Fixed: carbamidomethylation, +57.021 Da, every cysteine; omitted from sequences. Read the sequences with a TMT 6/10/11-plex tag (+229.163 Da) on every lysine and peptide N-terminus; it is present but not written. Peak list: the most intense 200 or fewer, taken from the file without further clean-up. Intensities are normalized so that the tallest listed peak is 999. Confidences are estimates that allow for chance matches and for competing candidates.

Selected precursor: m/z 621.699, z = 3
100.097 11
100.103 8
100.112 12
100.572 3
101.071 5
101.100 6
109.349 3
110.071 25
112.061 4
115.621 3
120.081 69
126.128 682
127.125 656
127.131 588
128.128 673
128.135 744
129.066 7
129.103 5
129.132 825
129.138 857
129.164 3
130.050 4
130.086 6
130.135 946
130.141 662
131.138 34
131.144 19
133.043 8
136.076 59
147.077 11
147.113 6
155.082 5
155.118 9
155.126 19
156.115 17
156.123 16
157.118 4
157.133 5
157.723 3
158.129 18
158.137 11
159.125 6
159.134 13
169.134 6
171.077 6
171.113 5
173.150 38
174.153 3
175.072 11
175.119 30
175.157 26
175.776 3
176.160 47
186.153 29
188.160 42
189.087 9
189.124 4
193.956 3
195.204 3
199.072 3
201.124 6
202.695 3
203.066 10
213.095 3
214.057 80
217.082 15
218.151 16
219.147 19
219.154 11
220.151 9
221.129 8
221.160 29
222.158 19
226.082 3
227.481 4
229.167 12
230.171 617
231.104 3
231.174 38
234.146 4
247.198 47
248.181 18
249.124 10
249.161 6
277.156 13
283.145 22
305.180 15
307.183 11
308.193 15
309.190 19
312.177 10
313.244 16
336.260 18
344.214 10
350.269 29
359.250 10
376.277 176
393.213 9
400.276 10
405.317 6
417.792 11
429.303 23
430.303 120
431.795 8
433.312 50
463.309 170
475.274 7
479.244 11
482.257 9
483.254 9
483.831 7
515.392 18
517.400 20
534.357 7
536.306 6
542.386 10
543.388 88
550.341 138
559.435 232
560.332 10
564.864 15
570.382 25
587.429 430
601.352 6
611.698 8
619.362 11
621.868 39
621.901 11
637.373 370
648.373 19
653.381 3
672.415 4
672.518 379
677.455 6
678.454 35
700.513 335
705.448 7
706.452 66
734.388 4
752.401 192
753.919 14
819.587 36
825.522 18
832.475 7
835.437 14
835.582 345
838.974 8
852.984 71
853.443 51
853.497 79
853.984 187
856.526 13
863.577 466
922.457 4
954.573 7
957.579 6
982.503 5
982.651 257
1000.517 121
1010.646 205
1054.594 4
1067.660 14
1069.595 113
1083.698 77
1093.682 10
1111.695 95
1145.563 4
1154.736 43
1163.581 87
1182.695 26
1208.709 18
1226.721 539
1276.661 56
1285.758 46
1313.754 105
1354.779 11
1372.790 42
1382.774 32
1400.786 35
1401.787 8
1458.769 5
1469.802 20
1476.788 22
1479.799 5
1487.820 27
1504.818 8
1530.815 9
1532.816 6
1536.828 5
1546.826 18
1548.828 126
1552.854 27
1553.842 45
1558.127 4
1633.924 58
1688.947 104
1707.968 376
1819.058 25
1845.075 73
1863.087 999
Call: KIYFTDSSSK
P(correct): 0.99
PTMs: only the fixed ones; Calculated monoisotopic mass: 1862.0758 Da; Bonds covered: 9 of 9; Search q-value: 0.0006; From protein: Adipocyte plasma membrane-associated protein (APMAP, Q9HDC9); Residues whose order the peaks leave open: none
Ion assignments: 376.28 y1, 463.31 y2, 550.34 y3, 637.37 y4, 752.40 y5, 853.44 y6, 1000.52 y7, 1163.58 y8, 1276.66 y9, 587.43 b1, 700.51 b2, 863.58 b3, 1010.65 b4, 1111.70 b5, 1226.72 b6, 1313.75 b7, 1400.79 b8, 1487.82 b9, 359.25 y1-NH3, 619.36 y4-H2O, 734.39 y5-H2O, 835.44 y6-H2O, 982.50 y7-H2O, 1145.56 y8-H2O, 1093.68 b5-H2O, 1208.71 b6-H2O, 648.37 b7-H2O++, 1382.77 b8-H2O, 1469.80 b9-H2O, 559.44 a1, 672.52 a2, 835.58 a3, 982.65 a4, 1083.70 a5, 1285.76 a7, 1372.79 a8, 1863.09 p, 147.08 int SS-CO, 175.07 int SS, 189.09 int TD-CO, 199.07 int TD-H2O, 203.07 int DS, 217.08 int TD, 221.13 int FT-CO, 249.12 int FT, 249.16 int IY-CO, 277.16 int IY, 120.08 imm. F, 136.08 imm. Y, 230.17 tag ion, 126.13 reporter ion, 127.13 reporter ion, 127.13 reporter ion, 128.13 reporter ion, 128.14 reporter ion, 129.13 reporter ion, 129.14 reporter ion, 130.14 reporter ion, 130.14 reporter ion, 131.14 reporter ion, 131.14 reporter ion, 231.17 tag ion isotope, 1401.79 b8 isotope

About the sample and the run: Organism(s): Homo sapiens. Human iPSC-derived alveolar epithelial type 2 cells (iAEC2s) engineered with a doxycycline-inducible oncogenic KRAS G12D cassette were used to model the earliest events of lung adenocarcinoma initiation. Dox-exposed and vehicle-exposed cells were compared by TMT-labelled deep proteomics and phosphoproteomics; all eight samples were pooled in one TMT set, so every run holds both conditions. Conditions of this sample: strain: iPSC line with NKX2-1 GFP and SFTPC tdTomato reporters; material: iPSC-derived alveolar epithelial type 2 cells; genotype: doxycycline-inducible KRAS G12D in AAVS1; extract: whole proteome; tmt mix: doxycycline vs vehicle. The protein sample was treated with trypsin for digestion. Instrument used: Q Exactive HF-X. Processing: isotope clusters collapsed and converted to charge 1; other peaks left as measured.